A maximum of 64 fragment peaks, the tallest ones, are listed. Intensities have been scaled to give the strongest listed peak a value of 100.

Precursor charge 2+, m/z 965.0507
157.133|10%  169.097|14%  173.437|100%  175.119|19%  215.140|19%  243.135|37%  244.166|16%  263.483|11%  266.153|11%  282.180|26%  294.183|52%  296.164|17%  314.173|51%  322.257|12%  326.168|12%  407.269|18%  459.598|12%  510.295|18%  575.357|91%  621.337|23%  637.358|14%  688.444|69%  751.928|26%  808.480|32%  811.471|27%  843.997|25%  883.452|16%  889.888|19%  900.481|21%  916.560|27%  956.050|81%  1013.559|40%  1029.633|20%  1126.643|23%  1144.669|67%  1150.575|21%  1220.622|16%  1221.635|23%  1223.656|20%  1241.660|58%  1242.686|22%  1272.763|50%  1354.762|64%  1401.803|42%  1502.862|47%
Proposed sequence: ELALTEKDIIDLPALFK
Certainty: very strong, 99%
Close rivals: none
Mods: none; Elemental formula: C90H149N19O27; Mass error: -0.1 ppm; Explained intensity: 77%; Backbone bonds with an ion: 13 of 16; From protein: Protein-arginine deiminase type-2 (Padi2, Q08642); Residues: 566-582
Annotated peaks: 169.097 [internal-PA]; 215.140 [a2]; 243.135 [b2]; 282.180 [internal-LPA]; 294.183 [y2]; 296.164 [b3-H2O]; 314.173 [b3]; 326.168 [internal-DLP]; 407.269 [y3]; 510.295 [b5-H2O]; 575.357 [y5]; 621.337 [b11++]; 688.444 [y6]; 751.928 [y13++]; 808.480 [y14++]; 843.997 [y15++]; 883.452 [b8-NH3]; 900.481 [b8]; 916.560 [y8]; 956.050 [precursor-H2O++]; 1013.559 [b9]; 1029.633 [y9]; 1126.643 [b10]; 1144.669 [y10]; 1223.656 [b11-H2O]; 1241.660 [b11]; 1272.763 [y11]; 1354.762 [b12]; 1401.803 [y12]; 1502.862 [y13]

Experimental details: Sample from Mus musculus. Extracellular vesicles were isolated from embryonic day 10.5 placentas of control mice and mice with a uterine-specific Nodal knockout. Proteomes of the vesicles were compared to see whether they reflect impaired placentation and midgestational pregnancy complications. Conditions of this sample: material: placental extracellular vesicles; time: embryonic day 10.5; extract: size exclusion chromatography EVs, gel band. Digested with trypsin. Spectra were acquired on Orbitrap Fusion.